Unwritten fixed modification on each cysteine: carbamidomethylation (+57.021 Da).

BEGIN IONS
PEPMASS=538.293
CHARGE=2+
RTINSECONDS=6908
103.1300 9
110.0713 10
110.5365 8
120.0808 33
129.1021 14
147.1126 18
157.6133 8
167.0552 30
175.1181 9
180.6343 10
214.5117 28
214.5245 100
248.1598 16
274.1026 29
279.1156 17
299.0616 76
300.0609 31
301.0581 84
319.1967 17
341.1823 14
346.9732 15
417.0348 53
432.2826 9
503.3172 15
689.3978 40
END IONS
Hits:
* GDTLWAIATK, probability 0.99
Monoisotopic mass: 1074.5710 Da; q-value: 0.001; Observed mass: 1074.571 Da; Residues whose order the peaks leave open: G1-T3
Annotated peaks: {"y(1)-H2O": 129.10, "y(1)": 147.11, "y(2)": 248.16, "b(3)": 274.10, "y(3)": 319.20, "y(4)": 432.28, "y(5)": 503.32, "y(6)": 689.40}

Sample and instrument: Protease used: trypsin.